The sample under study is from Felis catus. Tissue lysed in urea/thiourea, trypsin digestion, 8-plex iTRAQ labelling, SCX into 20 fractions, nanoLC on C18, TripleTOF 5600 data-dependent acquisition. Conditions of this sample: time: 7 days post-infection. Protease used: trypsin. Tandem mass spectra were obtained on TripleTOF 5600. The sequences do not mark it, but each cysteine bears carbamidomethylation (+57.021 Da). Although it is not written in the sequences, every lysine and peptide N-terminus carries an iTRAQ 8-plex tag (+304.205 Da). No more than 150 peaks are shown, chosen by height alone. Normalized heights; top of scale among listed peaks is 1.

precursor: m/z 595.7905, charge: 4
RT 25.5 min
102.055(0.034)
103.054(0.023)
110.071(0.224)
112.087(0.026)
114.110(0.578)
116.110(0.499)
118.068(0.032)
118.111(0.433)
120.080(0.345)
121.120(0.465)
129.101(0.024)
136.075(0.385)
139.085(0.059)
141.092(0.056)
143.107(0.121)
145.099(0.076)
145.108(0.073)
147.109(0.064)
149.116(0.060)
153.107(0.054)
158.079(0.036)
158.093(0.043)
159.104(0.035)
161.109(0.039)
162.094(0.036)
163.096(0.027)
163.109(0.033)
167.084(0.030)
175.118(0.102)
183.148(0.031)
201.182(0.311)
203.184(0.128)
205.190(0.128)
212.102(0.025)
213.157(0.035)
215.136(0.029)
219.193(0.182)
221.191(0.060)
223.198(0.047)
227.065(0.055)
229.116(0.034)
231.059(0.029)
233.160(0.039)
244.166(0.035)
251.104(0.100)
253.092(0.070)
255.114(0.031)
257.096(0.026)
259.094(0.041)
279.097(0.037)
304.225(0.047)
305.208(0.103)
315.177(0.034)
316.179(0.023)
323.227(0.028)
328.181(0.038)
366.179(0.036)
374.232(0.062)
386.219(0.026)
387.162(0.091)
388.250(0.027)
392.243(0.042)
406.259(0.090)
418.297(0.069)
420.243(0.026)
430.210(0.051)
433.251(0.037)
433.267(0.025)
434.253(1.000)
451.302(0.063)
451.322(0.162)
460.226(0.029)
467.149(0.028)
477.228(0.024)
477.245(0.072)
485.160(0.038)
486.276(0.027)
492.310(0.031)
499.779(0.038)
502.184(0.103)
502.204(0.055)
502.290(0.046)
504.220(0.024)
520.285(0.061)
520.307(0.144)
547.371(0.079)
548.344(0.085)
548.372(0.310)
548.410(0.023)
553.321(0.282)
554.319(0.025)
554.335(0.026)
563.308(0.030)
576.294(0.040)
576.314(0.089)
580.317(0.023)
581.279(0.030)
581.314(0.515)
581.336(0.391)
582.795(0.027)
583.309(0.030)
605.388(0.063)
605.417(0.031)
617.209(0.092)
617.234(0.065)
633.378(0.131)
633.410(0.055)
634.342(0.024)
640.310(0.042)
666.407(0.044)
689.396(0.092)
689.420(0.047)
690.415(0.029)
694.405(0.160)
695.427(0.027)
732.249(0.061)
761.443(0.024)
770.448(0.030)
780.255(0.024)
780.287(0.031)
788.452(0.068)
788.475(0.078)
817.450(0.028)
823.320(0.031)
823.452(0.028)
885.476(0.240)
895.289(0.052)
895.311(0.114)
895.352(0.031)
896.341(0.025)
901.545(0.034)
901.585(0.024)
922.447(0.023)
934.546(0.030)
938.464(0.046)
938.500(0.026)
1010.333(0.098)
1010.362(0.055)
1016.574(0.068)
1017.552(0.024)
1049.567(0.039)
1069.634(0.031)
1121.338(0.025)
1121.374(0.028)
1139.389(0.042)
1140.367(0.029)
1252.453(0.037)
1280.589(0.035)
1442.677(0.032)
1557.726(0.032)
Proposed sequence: EFLEDYDDDRDDPK, probability 99%
Backbone bonds with an ion: 11 of 13; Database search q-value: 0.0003; Protein: RNA binding motif protein 25 (RBM25, A0ABI7ZGC1); Observed mass: 2379.133 Da
Explained peaks: 451.322 is y1, 548.372 is y2, 934.546 is y5, 1049.567 is y6, 582.795 is y7^2, 640.310 is y8^2, 1442.677 is y9, 1557.726 is y10, 434.253 is b1, 581.314 is b2, 694.405 is b3, 823.452 is b4, 938.464 is b5, 563.308 is b2-18, 406.259 is a1, 553.321 is a2, 666.407 is a3, 387.162 is internal DDR, 102.055 is immonium E, 112.087 is immonium R-17, 136.075 is immonium Y, 114.110 is reporter ion, 116.110 is reporter ion, 118.111 is reporter ion, 121.120 is reporter ion, 554.319 is a2 iso1
Looks chimeric with: SQIHDIVLVGGSTR [z=3] - 175.118 is y1, 477.245 is y5, 520.307 is b2, 576.314 is y6, 689.396 is y7, 770.448 is b4, 885.476 is b5, 901.545 is y9, 1016.574 is y10